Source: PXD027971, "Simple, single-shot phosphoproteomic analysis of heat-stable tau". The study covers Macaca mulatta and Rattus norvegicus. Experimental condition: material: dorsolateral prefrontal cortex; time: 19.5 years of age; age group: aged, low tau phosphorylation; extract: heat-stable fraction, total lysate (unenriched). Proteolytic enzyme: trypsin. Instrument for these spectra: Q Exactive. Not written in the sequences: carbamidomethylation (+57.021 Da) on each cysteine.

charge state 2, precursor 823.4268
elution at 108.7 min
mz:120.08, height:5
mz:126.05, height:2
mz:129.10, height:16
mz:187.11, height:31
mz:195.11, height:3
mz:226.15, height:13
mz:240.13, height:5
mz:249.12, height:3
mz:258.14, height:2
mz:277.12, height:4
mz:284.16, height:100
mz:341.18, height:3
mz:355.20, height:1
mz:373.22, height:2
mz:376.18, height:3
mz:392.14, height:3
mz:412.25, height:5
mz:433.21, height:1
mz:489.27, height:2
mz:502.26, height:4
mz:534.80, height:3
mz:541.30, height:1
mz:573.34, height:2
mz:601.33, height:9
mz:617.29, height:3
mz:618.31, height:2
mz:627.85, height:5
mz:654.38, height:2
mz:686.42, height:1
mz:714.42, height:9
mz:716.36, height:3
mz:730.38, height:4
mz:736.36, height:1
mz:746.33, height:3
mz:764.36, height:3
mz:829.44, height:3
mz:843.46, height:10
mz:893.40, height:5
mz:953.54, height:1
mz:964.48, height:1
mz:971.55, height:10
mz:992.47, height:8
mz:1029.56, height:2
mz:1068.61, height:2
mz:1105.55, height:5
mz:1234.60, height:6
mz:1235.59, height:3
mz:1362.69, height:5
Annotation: 187.11 = y2 | 284.16 = y3 | 412.25 = y4 | 541.30 = y5 | 654.38 = y6 | 1029.56 = y9 | 627.85 = y11++ | 277.12 = b2 | 392.14 = b3 | 617.29 = b5 | 764.36 = b6 | 893.40 = b7 | 992.47 = b8 | 1105.55 = b9 | 1234.60 = b10 | 1362.69 = b11 | 730.38 = b12++ | 249.12 = a2 | 736.36 = a6 | 964.48 = a8 | 195.11 = int(PP) | 226.15 = int(PK) | 240.13 = int(EK-H2O) | 258.14 = int(EK) | 341.18 = int(DPK) | 373.22 = int(PKF) | 376.18 = int(FEV) | 489.27 = int(FEVI) | 502.26 = int(PKFE) | 601.33 = int(PKFEV) | 714.42 = int(PKFEVI) | 120.08 = imm F
Peptide: FEDPKFEVIEKPPA [very high]
PTMs: none; Elemental formula: C78H116N16O23; Calculated mass: 1644.8399 Da; Error: -0.5 ppm; Share of listed intensity explained: 80%